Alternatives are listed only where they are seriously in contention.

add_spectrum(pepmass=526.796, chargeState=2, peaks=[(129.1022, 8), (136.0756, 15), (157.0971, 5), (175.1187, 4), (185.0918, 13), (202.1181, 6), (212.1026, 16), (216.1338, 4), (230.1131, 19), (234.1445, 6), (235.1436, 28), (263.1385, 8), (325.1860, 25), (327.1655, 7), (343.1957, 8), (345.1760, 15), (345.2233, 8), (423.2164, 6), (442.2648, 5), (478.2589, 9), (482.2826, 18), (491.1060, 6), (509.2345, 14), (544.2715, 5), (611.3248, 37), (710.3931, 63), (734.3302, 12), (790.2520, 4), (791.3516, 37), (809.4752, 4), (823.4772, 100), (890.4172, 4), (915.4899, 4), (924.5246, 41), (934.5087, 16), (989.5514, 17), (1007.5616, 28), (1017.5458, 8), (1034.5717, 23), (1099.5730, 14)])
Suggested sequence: (cam)-ATLVEHGIR
ID confidence: 80%
Measured neutral mass: 1051.577 Da
Annotation:
175.1187	y1
202.1181	a2
212.1026	b2-H2O
230.1131	b2
325.1860	b3-H2O
343.1957	b3
345.2233	y3
442.2648	b4
482.2826	y4
611.3248	y5
710.3931	y6
823.4772	y7
924.5246	y8

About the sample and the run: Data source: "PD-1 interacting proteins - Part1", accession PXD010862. The sample under study is from Mus musculus. Short-term expanded CD4+ T cells were lysed in n-dodecyl-β-maltoside buffer. Affinity purification was on Strep-Tactin beads with D-biotin elution, then tryptic digestion. Analysis was on an Orbitrap Fusion Lumos using DDA HCD for the spectral library and SWATH-MS for quantification. enzyme=trypsin. The instrument was Orbitrap Fusion Lumos. These are deconvoluted peaks, so an ion of higher charge, the precursor included, can appear at its 1+ m/z.